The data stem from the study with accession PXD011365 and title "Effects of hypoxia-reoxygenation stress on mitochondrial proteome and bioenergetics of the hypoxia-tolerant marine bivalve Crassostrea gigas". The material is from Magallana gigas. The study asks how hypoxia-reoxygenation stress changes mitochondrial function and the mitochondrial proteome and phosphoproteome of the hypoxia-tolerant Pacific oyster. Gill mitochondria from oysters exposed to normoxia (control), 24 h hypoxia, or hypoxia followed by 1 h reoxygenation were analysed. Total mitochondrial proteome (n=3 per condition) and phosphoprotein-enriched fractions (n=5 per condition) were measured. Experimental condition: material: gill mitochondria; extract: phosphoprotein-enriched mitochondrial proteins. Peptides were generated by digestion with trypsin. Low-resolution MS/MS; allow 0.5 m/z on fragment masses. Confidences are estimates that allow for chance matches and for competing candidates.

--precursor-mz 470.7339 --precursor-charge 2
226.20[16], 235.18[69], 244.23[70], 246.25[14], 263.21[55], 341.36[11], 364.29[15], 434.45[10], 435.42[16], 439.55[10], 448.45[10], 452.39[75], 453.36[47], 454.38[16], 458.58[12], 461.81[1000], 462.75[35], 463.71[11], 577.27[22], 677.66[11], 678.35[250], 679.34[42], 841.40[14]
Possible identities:
  VYTAEETK: 99%
PTMs: none; Chemical formula: C41H65N9O16; Error: -1.8 ppm; Explained intensity: 79%; Stretches of unproven order: V1-Y2, A4-K8
Peak identities: 235.18 -> a2 | 263.21 -> b2 | 461.81 -> parent-H2O++ | 577.27 -> y5 | 678.35 -> y6 | 679.34 -> y6 M+1